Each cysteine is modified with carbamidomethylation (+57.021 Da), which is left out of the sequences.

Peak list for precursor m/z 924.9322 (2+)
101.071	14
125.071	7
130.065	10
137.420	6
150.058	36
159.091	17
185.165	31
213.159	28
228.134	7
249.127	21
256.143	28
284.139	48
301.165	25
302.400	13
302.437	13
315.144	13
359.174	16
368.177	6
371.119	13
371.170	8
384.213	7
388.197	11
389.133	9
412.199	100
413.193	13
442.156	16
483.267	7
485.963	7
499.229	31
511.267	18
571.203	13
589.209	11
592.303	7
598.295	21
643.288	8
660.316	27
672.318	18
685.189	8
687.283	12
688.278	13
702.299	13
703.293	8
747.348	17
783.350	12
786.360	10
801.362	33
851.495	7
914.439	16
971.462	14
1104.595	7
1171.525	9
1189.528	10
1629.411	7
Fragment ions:
ion	m/z
imm. Q	101.071
y_1	150.058
imm. W	159.091
a_2	185.165
b_2	213.159
y_2	249.127
y_3-H2O	359.174
internal-SPW	371.170
internal-PWQ	412.199
internal-SPWQ	499.229
internal-PWQV	511.267
y_5-NH3	643.288
y_5	660.316
b_7	672.318
y_6	747.348
b_8-H2O	783.350
b_8	801.362
b_9	914.439
b_10	971.462
b_12-H2O	1171.525
b_12	1189.528
Suggested sequence: IVEGSDAEIGMSPWQVM
Posterior probability: 0.99
Formula: C80H125N19O27S2
Calculated mass: 1847.8434 Da
Error: +3.5 ppm
Bond coverage: 9 of 16
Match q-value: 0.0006
Species: Homo sapiens
Measured neutral mass: 1847.850 Da
Peptide ends: one end was not made by the enzyme
Stretches of unproven order: I1-V2, E3-A7, P13-Q15

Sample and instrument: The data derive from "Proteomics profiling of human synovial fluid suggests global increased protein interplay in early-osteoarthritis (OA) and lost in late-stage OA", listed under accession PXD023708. Source organism: Homo sapiens. Sample details: material: synovial fluid; clinical group: knee osteoarthritis. Enzyme used for proteolysis: trypsin. The instrument in this experiment was Q Exactive HF-X; ions were fragmented by HCD.